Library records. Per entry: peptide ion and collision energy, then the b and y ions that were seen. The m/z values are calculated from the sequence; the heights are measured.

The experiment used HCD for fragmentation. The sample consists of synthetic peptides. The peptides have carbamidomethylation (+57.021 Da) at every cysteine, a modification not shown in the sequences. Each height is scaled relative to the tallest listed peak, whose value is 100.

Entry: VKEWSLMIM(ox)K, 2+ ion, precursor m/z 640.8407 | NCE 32
[147.113, 32] [y1] [228.171, 76] [b2] [294.148, 65] [y2] [357.213, 63] [b3] [407.232, 36] [y3]
[527.259, 2] [y8(2+)] [538.273, 35] [y4] [543.293, 10] [b4] [591.307, 71] [y9(2+)] [630.325, 5] [b5]
[651.357, 24] [y5] [738.389, 46] [y6] [743.409, 8] [b6] [874.449, 16] [b7] [924.468, 68] [y7]
[987.533, 11] [b8] [1053.511, 100] [y8] [1134.569, 3] [b9] [1181.606, 3] [y9]

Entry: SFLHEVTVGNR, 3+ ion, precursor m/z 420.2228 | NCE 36
[175.119, 33] [y1] [223.130, 1] [y4(2+)] [235.108, 10] [b2] [289.162, 9] [y2] [346.183, 100] [y3]
[445.252, 52] [y4] [456.238, 13] [y8(2+)] [485.251, 18] [b4] [546.299, 39] [y5] [614.293, 24] [b5]
[645.368, 27] [y6] [713.362, 6] [b6] [774.410, 39] [y7] [911.469, 3] [y8]

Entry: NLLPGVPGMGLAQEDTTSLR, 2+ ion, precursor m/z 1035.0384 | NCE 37
[175.119, 13] [y1] [228.134, 61] [b2] [288.203, 3] [y2] [341.218, 52] [b3] [375.235, 5] [y3]
[476.283, 5] [y4] [495.293, 2] [b5] [577.330, 51] [y5] [594.361, 3] [b6] [692.357, 14] [y6]
[738.362, 25] [y14(2+)] [821.400, 12] [y7] [949.458, 16] [y8] [1020.496, 28] [y9] [1133.580, 7] [y10]
[1190.601, 21] [y11] [1321.642, 6] [y12] [1378.663, 12] [y13] [1475.716, 100] [y14] [1574.784, 2] [y15]
[1631.806, 4] [y16] [1728.859, 34] [y17] [1841.943, 1] [y18]

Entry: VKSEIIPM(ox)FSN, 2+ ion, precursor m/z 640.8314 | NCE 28
[133.061, 11] [y1] [220.093, 12] [y2] [228.171, 7] [b2] [367.161, 8] [y3] [384.237, 5] [b7(2+)]
[444.245, 5] [b4] [457.754, 6] [b8(2+)] [514.197, 3] [y4] [531.289, 2] [b9(2+)] [557.329, 16] [b5]
[574.805, 4] [b10(2+)] [611.249, 100] [y5] [670.413, 63] [b6] [724.333, 12] [y6] [767.466, 2] [b7]
[914.502, 10] [b8] [1061.570, 7] [b9] [1148.602, 2] [b10]

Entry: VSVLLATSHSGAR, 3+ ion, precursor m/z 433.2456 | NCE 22
[187.108, 27] [b2] [264.138, 2] [y5(2+)] [286.176, 6] [b3] [303.178, 2] [y3] [307.654, 2] [y6(2+)]
[358.178, 8] [y7(2+)] [390.210, 4] [y4] [393.696, 33] [y8(2+)] [399.260, 5] [b4] [450.238, 70] [y9(2+)]
[498.280, 1] [b10(2+)] [506.780, 85] [y10(2+)] [527.268, 4] [y5] [556.315, 89] [y11(2+)] [599.831, 100] [y12(2+)]
[614.300, 7] [y6] [715.348, 11] [y7] [786.385, 13] [y8] [899.469, 6] [y9]

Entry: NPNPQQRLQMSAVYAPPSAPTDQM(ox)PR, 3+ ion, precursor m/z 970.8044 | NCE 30
[212.103, 13] [b2] [272.172, 2] [y2] [326.146, 4] [b3] [430.700, 3] [y7(2+)] [538.783, 3] [b9(2+)]
[547.266, 10] [y4] [558.261, 8] [y10(2+)] [604.304, 3] [b10(2+)] [606.788, 100] [y11(2+)] [642.306, 3] [y12(2+)]
[647.820, 8] [b11(2+)] [683.338, 20] [b12(2+)] [732.872, 22] [b13(2+)] [814.404, 8] [b14(2+)] [849.923, 5] [b15(2+)]
[860.393, 19] [y7] [931.430, 5] [y8] [1018.462, 5] [y9] [1076.560, 4] [b9] [1115.515, 18] [y10]
[1212.568, 62] [y11] [1283.605, 8] [y12] [1293.134, 3] [y23(2+)] [1294.632, 2] [b11] [1365.669, 1] [b12]
[1446.668, 5] [y13] [1464.738, 5] [b13] [1627.801, 3] [b14] [1698.838, 13] [b15]